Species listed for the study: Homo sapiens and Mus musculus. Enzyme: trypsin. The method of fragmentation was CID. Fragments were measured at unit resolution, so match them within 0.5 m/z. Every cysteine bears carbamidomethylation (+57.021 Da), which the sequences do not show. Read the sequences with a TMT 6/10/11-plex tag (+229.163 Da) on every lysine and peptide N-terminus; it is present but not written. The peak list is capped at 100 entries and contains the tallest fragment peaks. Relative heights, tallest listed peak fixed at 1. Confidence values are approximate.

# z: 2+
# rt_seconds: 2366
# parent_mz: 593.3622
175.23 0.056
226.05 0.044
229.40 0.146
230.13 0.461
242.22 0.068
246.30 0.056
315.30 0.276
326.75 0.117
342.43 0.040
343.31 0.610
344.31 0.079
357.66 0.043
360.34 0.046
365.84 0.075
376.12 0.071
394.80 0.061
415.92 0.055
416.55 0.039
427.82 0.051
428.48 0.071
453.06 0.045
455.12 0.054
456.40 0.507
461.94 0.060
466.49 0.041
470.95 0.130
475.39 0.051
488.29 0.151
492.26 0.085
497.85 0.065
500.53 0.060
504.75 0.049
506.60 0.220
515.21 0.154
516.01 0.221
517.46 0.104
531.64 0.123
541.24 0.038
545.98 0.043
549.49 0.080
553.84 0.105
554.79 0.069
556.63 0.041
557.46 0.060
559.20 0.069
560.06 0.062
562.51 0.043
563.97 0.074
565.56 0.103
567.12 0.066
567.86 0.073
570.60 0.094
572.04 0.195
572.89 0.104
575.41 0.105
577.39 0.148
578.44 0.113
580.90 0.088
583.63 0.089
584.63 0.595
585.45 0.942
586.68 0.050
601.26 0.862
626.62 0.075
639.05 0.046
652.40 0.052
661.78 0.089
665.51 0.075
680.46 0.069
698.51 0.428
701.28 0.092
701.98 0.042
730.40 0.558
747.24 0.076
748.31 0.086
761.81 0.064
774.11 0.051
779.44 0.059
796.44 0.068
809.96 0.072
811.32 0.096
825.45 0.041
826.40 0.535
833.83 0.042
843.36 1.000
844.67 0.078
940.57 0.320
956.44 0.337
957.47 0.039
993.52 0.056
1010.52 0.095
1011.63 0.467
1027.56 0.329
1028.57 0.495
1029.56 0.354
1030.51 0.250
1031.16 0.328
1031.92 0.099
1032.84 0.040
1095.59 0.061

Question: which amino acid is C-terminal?
Arginine, i.e. R.

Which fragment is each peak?
175.23 y1, 246.30 y2, 360.34 y3, 488.29 y4, 601.26 y5, 730.40 y6, 843.36 y7, 343.31 b1, 456.40 b2, 585.45 b3, 698.51 b4, 940.57 b6, 1011.63 b7, 825.45 y7-H2O, 680.46 b4-H2O, 993.52 b7-H2O, 315.30 a1, 557.46 a3, 584.63 parent-H2O++

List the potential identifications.
LLELQNAR
P(correct): 99%
Next best: none found

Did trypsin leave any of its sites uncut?
None present.

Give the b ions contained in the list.
b1, b2, b3, b4, b6 and b7.